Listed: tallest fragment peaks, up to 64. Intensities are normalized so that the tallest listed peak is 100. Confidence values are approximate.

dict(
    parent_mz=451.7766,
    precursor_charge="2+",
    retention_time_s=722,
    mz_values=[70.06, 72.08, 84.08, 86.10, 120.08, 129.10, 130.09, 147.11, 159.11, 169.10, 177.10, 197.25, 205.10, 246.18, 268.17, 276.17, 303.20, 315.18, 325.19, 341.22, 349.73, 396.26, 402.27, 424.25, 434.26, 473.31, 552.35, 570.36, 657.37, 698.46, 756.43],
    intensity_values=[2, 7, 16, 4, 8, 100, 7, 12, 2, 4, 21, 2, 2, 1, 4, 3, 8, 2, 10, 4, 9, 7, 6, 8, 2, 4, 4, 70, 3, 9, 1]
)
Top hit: GFKPAVGVK
Estimated confidence: high, 99%
Theoretical neutral mass: 901.5385 Da
Precursor error: +0.1 ppm
Cleavages seen: 7 of 8
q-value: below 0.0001
Protein match: MMS19 nucleotide excision repair protein (SMACR_00240, A0A8S9A410)
Protein positions: 135-143
Precursor neutral mass: 901.539 Da
Marked peaks: 70.06 imm. P; 72.08 imm. V; 84.08 imm. K-NH3; 120.08 imm. F; 129.10 y1-H2O; 130.09 y1-NH3; 147.11 y1; 169.10 internal PA; 177.10 a2; 205.10 b2; 246.18 y2; 268.17 internal PAV; 276.17 internal FK; 303.20 y3; 315.18 b3-H2O; 325.19 internal PAVG; 341.22 y7-NH3(2+); 349.73 y7(2+); 396.26 internal KPAV; 402.27 y4; 424.25 internal PAVGV; 473.31 y5; 570.36 y6; 657.37 b7; 698.46 y7; 756.43 b8

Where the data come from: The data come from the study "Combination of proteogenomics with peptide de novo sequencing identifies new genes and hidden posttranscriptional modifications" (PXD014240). This one is from Sordaria macrospora. The sample: strain: R19027 (wild type); genotype: wild type; genome: PRJNA391581; material: mycelium; time: 7 days; medium: BMM liquid medium; method: trypsin digestion, pH 8. Proteins were digested with trypsin.